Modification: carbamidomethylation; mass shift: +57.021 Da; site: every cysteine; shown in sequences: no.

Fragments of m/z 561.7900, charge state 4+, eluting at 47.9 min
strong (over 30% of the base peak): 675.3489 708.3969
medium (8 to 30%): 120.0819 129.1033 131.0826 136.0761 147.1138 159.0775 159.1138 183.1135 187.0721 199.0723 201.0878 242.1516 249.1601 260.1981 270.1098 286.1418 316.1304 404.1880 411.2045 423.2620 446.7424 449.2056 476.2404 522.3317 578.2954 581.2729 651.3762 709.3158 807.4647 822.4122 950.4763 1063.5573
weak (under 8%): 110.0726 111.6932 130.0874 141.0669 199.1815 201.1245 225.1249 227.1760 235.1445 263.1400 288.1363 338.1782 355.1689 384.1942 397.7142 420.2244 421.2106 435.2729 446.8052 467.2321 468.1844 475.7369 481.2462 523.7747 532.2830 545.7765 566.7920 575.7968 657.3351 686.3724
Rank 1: SDQHIQLQLSAESVGEVYIK
Probability correct: 90%
Modifications: none
Elemental formula: C98H158N26O34
Calculated monoisotopic mass: 2243.1434 Da
Precursor error: -5.6 ppm
Share of listed intensity explained: 61%
Source protein: Fibroblast growth factor 1 (FGF1, P05230)
Protein positions: 53-72
Precursor neutral mass: 2243.131 Da
Residues the ladder does not order: S1-H4, A11-S13
Fragment annotation:
y6	708.40
y4	522.33
internal VGE	286.14
y3	423.26
y2	260.20
Y immonium	136.08
b8	950.48
internal GEVY	449.21
internal IQ	242.15
internal SA	159.08
y1	147.11
b5	581.27
internal GE	187.07
y5	651.38
y7	807.46
y1-H2O	129.10
b7	822.41
internal AE	201.09
internal LS-H2O	183.11
internal SA-CO	131.08
b9	1063.56
y1-NH3	130.09
b8^2+	475.74
b9^2+	532.28
b6^2+	355.17
internal VY	263.14
b10^2+	575.80
b8-NH3^2+	467.23
b10-H2O^2+	566.79
b4	468.18
internal LS	201.12
internal SA-H2O	141.07
H immonium	110.07
b9-NH3^2+	523.77
internal VY-CO	235.14

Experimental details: The biological source of the sample is Homo sapiens. Digested with trypsin. The method of fragmentation was HCD.